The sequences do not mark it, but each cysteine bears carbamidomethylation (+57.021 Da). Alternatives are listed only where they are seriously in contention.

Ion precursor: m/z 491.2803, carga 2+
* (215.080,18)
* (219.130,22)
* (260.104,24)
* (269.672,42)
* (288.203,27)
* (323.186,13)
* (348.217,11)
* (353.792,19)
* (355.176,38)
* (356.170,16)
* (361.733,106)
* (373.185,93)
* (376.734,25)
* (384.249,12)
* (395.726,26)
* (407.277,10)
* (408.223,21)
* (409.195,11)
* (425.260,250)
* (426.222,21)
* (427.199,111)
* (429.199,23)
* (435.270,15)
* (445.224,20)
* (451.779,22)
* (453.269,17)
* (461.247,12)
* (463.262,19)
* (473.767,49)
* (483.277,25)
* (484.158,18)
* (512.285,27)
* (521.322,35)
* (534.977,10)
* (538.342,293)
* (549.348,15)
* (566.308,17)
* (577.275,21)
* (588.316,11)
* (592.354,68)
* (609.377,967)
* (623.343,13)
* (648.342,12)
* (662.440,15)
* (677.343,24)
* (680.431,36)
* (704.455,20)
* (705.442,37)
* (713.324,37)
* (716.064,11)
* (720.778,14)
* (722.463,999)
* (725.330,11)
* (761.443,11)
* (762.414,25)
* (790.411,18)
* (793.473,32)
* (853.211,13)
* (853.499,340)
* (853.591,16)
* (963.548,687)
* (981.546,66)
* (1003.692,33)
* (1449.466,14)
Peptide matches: {"QMLALHLR": "99%"}
Modified residues: none
Calculated monoisotopic mass: 980.5590 Da
Mass error: -13.1 ppm
Bonds covered: 6 of 7
Species: Periconia digitata
Observed mass: 980.546 Da
Ions assigned:
260.10 b2
269.67 y4++
288.20 y2
355.18 b3-H2O
361.73 y6++
373.19 b3
425.26 y3
427.20 b4-NH3
435.27 internal LALH
521.32 y4-NH3
538.34 y4
592.35 y5-NH3
609.38 y5
677.34 b6-NH3
705.44 y6-NH3
722.46 y6
790.41 b7-NH3
853.50 y7

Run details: Taxonomy: Periconia digitata. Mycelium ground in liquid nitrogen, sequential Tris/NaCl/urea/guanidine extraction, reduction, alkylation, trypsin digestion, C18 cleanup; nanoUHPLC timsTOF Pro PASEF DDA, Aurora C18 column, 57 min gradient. Sample conditions: strain: Y3 (CNCM I-4278); material: mycelium. Proteins were digested with trypsin. MS/MS acquired on timsTOF Pro.